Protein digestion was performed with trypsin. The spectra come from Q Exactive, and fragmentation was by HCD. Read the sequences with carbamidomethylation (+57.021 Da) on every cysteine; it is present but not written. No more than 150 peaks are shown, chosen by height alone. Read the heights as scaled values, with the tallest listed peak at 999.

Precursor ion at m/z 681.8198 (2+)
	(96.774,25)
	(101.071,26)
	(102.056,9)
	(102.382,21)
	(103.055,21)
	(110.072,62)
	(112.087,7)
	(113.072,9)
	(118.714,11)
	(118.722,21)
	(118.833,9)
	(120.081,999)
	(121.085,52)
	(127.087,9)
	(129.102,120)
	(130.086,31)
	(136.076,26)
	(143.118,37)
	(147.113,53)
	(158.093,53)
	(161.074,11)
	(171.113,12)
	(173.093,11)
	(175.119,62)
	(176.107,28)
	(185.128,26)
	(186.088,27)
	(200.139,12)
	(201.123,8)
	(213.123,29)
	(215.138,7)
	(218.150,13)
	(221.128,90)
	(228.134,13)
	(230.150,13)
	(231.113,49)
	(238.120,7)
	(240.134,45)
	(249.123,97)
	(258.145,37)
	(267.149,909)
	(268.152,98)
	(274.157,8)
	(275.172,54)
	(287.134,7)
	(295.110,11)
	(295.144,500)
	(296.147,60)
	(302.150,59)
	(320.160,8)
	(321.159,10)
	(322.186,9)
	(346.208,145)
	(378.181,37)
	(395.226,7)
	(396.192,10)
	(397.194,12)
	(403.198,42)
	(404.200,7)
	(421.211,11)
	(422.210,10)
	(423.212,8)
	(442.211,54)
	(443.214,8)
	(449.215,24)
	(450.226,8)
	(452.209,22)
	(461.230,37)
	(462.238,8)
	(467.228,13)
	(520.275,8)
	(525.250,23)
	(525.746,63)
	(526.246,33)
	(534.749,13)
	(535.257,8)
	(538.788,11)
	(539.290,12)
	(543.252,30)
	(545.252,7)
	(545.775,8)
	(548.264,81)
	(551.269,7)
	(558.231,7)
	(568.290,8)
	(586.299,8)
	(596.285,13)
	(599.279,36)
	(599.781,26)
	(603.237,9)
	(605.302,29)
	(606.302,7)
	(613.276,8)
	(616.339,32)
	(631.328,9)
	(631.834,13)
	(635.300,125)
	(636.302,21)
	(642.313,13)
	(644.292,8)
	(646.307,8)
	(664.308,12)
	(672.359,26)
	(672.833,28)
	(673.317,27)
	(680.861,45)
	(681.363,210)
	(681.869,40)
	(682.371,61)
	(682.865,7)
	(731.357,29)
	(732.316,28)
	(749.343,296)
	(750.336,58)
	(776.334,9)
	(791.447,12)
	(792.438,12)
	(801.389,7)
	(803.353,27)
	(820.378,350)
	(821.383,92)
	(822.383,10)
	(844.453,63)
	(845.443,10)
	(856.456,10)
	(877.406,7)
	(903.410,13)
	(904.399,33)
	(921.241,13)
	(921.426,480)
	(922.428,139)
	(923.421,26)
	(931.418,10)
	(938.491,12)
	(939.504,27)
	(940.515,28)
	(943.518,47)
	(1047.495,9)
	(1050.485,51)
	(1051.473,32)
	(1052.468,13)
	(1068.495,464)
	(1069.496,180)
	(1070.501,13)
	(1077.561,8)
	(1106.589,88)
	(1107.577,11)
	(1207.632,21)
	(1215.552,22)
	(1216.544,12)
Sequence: FFFTANSSDAGAK [firm]
PTMs: none | Molecular formula: C62H87N15O20 | Matched intensity: 77% | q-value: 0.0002 | Measured neutral mass: 1361.625 Da | Stretches of unproven order: none
Matched peaks:
mz,ion
120.08,Imm-F
267.15,a2
295.14,b2
921.43,y10
1068.50,y11
820.38,y9
749.34,y8
1069.50,y11 iso1
346.21,y4
922.43,y10 iso1
635.30,y7
129.10,y1-H2O
268.15,a2 iso1
249.12,FT internal
821.38,y9 iso1
221.13,FT-CO internal
548.26,y6
525.75,y11-H2O++
296.15,b2 iso1
302.15,FTA-H2O internal
442.21,b3
275.17,y3
147.11,y1
158.09,AN-CO internal
121.09,Imm-F iso1
1050.49,y11-H2O
231.11,FT-H2O internal
461.23,y5
378.18,FFT-H2O internal
258.15,y3-NH3
599.28,y12-H2O++
526.25,y11-H2O++ iso1
904.40,y10-NH3
1051.47,y11-NH3
130.09,y1-NH3
543.25,b4
732.32,y8-NH3
803.35,y9-NH3
186.09,AN internal
599.78,y12-H2O++ iso1
525.25,b4-H2O
1215.55,y12
452.21,y10-H2O++
636.30,y7 iso1
467.23,FFTA internal
1070.50,y11 iso2
596.29,b5-H2O
1052.47,y11-NH3 iso1
218.15,y2
903.41,y10-H2O
534.75,y11++
200.14,y2-H2O
173.09,TA internal
822.38,y9 iso2
396.19,FFT internal
201.12,y2-NH3
462.24,y5 iso1
443.21,b3 iso1
320.16,FTA internal
287.13,TAN internal